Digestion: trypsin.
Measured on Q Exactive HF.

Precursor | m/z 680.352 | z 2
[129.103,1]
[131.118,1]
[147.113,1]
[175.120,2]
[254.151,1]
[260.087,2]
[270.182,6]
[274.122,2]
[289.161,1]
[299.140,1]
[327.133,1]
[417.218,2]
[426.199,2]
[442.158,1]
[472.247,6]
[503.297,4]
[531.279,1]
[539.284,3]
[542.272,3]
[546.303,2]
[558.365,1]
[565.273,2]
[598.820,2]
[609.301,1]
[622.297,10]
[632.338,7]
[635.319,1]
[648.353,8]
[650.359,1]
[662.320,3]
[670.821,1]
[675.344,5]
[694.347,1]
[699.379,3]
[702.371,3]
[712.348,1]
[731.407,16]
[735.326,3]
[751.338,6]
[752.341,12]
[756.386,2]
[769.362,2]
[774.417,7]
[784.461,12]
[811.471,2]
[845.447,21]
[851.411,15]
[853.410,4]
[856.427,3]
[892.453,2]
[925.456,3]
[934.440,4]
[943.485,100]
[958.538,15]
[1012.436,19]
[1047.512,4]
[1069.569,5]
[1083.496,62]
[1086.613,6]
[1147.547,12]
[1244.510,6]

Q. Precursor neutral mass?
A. It comes to 1358.689 Da, via (m/z − 1.00728) × 2.

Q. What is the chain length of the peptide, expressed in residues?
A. 13 amino acid residues.

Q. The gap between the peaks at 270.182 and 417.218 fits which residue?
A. The gap is 147.036, which matches methionine (M) with oxidation, residue mass 147.035.

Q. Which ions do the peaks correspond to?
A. {"y1": 175.120, "y5": 503.297, "y6": 632.338, "y7": 731.407, "y9": 943.485, "y9 2+": 472.247, "y11": 1147.547, "b3": 270.182, "b4": 417.218, "y11-H2O 2+": 565.273, "parent-CH4SO 2+": 648.353}

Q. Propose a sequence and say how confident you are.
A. VLGM[Oxidation]PDVETAVGR
Confidence: 0.99